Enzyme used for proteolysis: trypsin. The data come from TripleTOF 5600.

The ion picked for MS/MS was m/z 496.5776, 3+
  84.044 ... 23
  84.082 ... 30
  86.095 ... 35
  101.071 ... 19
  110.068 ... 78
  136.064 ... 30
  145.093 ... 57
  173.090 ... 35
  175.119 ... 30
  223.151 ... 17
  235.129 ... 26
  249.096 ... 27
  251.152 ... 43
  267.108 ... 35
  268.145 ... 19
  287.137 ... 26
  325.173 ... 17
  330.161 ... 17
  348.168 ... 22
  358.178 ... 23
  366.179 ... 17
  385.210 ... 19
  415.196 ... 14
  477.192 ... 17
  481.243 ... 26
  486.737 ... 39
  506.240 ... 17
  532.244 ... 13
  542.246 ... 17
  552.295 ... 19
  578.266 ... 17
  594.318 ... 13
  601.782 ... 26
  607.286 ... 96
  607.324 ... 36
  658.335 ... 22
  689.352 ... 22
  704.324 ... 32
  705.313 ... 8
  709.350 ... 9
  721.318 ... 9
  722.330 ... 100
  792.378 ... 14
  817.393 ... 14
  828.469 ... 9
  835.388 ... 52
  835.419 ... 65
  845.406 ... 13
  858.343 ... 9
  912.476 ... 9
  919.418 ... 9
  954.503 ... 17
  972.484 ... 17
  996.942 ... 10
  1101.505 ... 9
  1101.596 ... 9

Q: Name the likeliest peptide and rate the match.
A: TALTEHLDTMAER, 0.99

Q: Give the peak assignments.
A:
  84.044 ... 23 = immonium E-18
  84.082 ... 30 = ?
  86.095 ... 35 = immonium L/I
  101.071 ... 19 = ?
  110.068 ... 78 = ?
  136.064 ... 30 = ?
  145.093 ... 57 = ?
  173.090 ... 35 = b2
  175.119 ... 30 = y1
  223.151 ... 17 = ?
  235.129 ... 26 = ?
  249.096 ... 27 = ?
  251.152 ... 43 = ?
  267.108 ... 35 = ?
  268.145 ... 19 = ?
  287.137 ... 26 = y2-17
  325.173 ... 17 = ?
  330.161 ... 17 = ?
  348.168 ... 22 = ?
  358.178 ... 23 = y3-17
  366.179 ... 17 = int. HLD
  385.210 ... 19 = ?
  415.196 ... 14 = ?
  477.192 ... 17 = ?
  481.243 ... 26 = int. LTEH
  486.737 ... 39 = y8^2+
  506.240 ... 17 = y4
  532.244 ... 13 = ?
  542.246 ... 17 = y9-18^2+
  552.295 ... 19 = ?
  578.266 ... 17 = ?
  594.318 ... 13 = ?
  601.782 ... 26 = y10^2+
  607.286 ... 96 = y5
  607.324 ... 36 = ?
  658.335 ... 22 = ?
  689.352 ... 22 = ?
  704.324 ... 32 = ?
  705.313 ... 8 = ?
  709.350 ... 9 = ?
  721.318 ... 9 = ?
  722.330 ... 100 = ?
  792.378 ... 14 = ?
  817.393 ... 14 = y7-18
  828.469 ... 9 = ?
  835.388 ... 52 = y7
  835.419 ... 65 = ?
  845.406 ... 13 = ?
  858.343 ... 9 = ?
  912.476 ... 9 = ?
  919.418 ... 9 = ?
  954.503 ... 17 = ?
  972.484 ... 17 = ?
  996.942 ... 10 = ?
  1101.505 ... 9 = y9
  1101.596 ... 9 = ?